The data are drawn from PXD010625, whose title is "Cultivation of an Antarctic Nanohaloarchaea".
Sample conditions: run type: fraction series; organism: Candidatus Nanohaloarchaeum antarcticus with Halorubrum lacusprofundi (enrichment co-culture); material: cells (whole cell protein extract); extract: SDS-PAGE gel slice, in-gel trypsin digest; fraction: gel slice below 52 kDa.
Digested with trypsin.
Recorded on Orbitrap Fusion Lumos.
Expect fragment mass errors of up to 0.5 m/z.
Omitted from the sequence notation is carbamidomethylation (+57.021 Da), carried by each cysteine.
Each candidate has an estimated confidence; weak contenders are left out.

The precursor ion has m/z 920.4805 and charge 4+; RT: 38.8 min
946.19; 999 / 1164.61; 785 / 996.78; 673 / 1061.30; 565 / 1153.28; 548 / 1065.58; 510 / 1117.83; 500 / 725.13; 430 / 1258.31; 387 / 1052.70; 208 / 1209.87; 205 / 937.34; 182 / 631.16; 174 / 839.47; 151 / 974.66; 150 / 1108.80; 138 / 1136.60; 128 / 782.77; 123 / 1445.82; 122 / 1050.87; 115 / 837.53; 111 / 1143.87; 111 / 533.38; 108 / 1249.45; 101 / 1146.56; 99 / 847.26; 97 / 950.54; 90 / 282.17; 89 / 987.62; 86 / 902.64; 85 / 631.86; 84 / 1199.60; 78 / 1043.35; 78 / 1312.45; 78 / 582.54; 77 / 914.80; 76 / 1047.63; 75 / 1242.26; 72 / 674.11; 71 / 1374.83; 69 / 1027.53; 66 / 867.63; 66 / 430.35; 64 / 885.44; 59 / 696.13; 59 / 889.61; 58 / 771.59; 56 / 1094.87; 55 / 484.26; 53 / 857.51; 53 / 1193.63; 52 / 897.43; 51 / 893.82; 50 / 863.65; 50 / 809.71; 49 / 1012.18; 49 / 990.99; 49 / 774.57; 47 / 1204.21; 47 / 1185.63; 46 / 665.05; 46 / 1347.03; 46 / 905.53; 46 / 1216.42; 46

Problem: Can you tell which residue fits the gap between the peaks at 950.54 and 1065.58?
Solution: A gap of 115.04 fits aspartate (D), residue mass 115.03.

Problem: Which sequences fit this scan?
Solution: {"FLNHPDLIDVPLALETPTEDGKSFAWNIDRVR": "very strong"}

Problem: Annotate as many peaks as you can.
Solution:
430.35 → y3+
484.26 → a4+
533.38 → b9++
631.16 → y16+++ or b11++
725.13 → y12++
782.77 → y13++
837.53 → b7+
839.47 → y22+++
847.26 → y14++
897.43 → y15++
937.34 → y16-H2O++ or y16-NH3++
946.19 → y16++
950.54 → b8+
987.62 → y17-H2O++
996.78 → y17++
1047.63 → b9-H2O+
1061.30 → y18++
1065.58 → b9+
1108.80 → y19-H2O++
1117.83 → y19++
1146.56 → b10-H2O+
1153.28 → y20++
1164.61 → b10+
1209.87 → y21++
1249.45 → y22-H2O++
1258.31 → y22++
1445.82 → b13+